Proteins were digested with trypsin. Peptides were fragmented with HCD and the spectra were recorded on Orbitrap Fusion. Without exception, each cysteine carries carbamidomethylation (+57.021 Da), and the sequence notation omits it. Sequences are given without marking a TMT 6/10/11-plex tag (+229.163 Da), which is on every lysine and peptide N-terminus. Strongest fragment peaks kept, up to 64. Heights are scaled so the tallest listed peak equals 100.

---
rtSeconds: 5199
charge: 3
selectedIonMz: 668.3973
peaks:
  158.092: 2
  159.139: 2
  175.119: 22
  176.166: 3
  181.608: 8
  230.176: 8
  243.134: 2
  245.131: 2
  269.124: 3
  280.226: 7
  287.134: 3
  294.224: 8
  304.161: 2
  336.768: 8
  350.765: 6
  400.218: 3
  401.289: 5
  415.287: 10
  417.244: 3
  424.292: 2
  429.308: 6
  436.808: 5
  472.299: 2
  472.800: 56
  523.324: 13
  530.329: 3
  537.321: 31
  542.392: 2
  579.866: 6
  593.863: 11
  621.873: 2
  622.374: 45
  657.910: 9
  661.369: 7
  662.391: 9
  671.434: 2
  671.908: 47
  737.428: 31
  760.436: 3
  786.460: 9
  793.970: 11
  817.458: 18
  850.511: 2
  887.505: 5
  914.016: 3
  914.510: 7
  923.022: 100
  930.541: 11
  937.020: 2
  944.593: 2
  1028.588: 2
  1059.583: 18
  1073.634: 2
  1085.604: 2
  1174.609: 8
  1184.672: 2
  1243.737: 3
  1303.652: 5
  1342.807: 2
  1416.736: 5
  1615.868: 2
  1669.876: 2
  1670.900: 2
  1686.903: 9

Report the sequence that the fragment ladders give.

The precursor sits at m/z 668.3973 with charge 3+, so the neutral mass is 2002.170 Da.

y ions, from the C-terminus, starting at water plus a proton (19.018):
y1 175.119: +156.101 = R
y2 304.161: +129.042 = E
y3 417.244: +113.083 = L/I
y4 530.329: +113.085 = L/I
y5 661.369: +131.040 = M
y6 760.436: +99.067 = V
y7 817.458: +57.022 = G
y8 930.541: +113.083 = L/I
y9 1059.583: +129.042 = E
y10 1174.609: +115.026 = D
y11 1303.652: +129.043 = E
y12 1416.736: +113.084 = L/I
The whole peptide (MH+) lies 586.44 above the last y ion, matching K(+229.16) with the terminal +229.16

b series | from N-terminus | start H+ (1.007):
b ion 944.593: +943.586 = a gap, not read here
b ion 1073.634: +129.041 = E
b ion 1243.737: +170.103 = maybe A + V, or G + L/I; order not shown
b ion 1342.807: +99.070 = V

The matching peptide is KLEDELGVMLLER; 2002.154 Da is its calculated mass. The masses do not tell L from I, so that choice is not read from the ladders.

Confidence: secure, 99%
Assignments: y1-NH3 at 158.092, y1 at 175.119, internal LE at 243.134, internal ML at 245.131, y2-NH3 at 287.134, b1++ at 294.224, y2 at 304.161, b2++ at 350.765, y3-NH3 at 400.218, b3++ at 415.287, y3 at 417.244, b4++ at 472.800, y4 at 530.329, b5++ at 537.321, b6++ at 593.863, b7++ at 622.374, y5 at 661.369, prec-H2O+++ at 662.391, b8++ at 671.908, b9++ at 737.428, y6 at 760.436, b10++ at 793.970, y7 at 817.458, b11++ at 850.511, y8 at 930.541, b4 at 944.593, y9 at 1059.583, b5 at 1073.634, y10 at 1174.609, b7 at 1243.737, y11 at 1303.652, b8 at 1342.807, y12 at 1416.736